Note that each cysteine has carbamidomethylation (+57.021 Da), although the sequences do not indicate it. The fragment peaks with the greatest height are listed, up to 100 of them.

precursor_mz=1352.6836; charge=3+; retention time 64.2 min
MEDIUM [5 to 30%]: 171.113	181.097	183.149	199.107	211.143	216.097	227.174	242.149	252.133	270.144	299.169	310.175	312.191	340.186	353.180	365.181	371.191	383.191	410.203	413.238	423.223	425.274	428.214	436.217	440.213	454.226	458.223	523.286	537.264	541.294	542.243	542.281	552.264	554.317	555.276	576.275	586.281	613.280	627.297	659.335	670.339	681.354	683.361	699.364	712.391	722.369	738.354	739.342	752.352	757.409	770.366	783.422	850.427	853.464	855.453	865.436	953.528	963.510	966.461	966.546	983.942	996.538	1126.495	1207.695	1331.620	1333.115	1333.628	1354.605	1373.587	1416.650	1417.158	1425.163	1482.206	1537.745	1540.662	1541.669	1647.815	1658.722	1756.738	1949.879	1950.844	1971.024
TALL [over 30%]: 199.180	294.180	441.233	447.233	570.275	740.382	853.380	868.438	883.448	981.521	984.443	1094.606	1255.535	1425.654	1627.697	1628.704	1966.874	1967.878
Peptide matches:
* IIPTLEEGLQLPSPTATSQLPLESDAVECLNYQ(deam)HYK, 0.90
* IIPTLEEGLQLPSPTATSQLPLESDAVECLN(deam)YQHYK, 0.05
The site of the modification is ambiguous.
Mods: deamidation on Q33; Chemical formula: C180H283N43O61S; Precursor error: +5.0 ppm; Share of listed intensity explained: 56%; Bonds covered: 20 of 35; Species: Homo sapiens; Residues the ladder does not order: P3-T4, L5-G8, P12-S13, P14-L20, P21-L22, D25-A26, Y35-K36
Ions assigned (best match): 199.180: a2; 227.174: b2; 252.133: int. PTA-H2O; 270.144: int. PTA; 294.180: int. IPT-H2O; 299.169: int. GLQ; 310.175: y2; 312.191: int. IPT; 340.186: int. PLE; 371.191: int. PTAT; 383.191: int. PSPT; 425.274: b4; 428.214: int. EGLQ; 441.233: int. PTLE; 447.233: y3; 454.226: int. PSPTA; 458.223: int. PTATS; 542.243: int. PLESD; 555.276: int. PSPTAT; 570.275: int. PTLEE; 576.275: y4; 586.281: int. PTATSQ; 613.280: int. PLESDA; 627.297: int. PTLEEG; 739.342: y5; 853.380: y6; 853.464: b8; 966.461: y7; 966.546: b9; 983.942: y16 2+; 984.443: y16 2+ iso1; 1094.606: b10; 1126.495: y8; 1207.695: b11; 1255.535: y9; 1333.115: y23 2+; 1333.628: y23 2+ iso1; 1354.605: y10; 1416.650: y25-NH3 2+; 1417.158: y25-NH3 2+ iso1; 1425.163: y25 2+; 1540.662: y12; 1541.669: y12 iso1; 1627.697: y13; 1628.704: y13 iso1; 1756.738: y14; 1966.874: y16; 1967.878: y16 iso1

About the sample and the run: Species: Homo sapiens. The sample: clinical group: histologically normal; time: fetal; material: testis; extract: basic reversed-phase peptide fractionation; method: basic reversed-phase fractionation, LTQ Orbitrap Elite; fraction: 21. Proteolysis: trypsin. The fragments were produced by HCD.